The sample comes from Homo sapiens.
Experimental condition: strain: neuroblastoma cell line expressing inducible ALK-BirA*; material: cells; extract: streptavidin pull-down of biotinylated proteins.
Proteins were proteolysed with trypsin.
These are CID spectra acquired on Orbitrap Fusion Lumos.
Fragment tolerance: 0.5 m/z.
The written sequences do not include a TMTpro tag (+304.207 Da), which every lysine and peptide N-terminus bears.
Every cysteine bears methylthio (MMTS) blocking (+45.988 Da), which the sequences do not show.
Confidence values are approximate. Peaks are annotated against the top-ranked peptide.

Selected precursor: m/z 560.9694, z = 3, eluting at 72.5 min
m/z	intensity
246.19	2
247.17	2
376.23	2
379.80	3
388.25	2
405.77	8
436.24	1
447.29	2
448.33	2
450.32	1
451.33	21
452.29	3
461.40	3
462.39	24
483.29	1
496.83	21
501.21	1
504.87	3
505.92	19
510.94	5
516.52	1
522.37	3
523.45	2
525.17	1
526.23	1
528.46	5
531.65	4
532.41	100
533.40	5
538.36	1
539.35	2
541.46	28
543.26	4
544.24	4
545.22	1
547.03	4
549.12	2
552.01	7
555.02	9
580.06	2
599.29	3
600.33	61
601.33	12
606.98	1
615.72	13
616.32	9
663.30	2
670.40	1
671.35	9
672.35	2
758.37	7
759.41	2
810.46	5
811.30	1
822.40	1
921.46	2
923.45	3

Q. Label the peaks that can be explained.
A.
m/z 451.33: y1
m/z 600.33: y2
m/z 671.35: y3
m/z 758.37: y4
m/z 379.80: y4^2
m/z 810.46: b4
m/z 405.77: b4^2
m/z 923.45: b5
m/z 462.39: b5^2
m/z 505.92: b6^2
m/z 541.46: b7^2
m/z 615.72: b8^2
m/z 496.83: b6-18^2
m/z 532.41: b7-18^2
m/z 555.02: p-18^3
m/z 452.29: y1 iso1
m/z 601.33: y2 iso1
m/z 672.35: y3 iso1
m/z 759.41: y4 iso1
m/z 811.30: b4 iso1

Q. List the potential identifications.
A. {"TQEFLSACK": "near certain"}

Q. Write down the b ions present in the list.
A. b4, b5, b6, b7 and b8.

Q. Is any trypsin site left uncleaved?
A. Count: 0.

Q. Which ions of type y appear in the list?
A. y1, y2, y3 and y4.

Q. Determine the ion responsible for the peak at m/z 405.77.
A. You are looking at b4^2 at m/z 405.77, which corresponds to the first 4 residues (TQEF), charge 2+.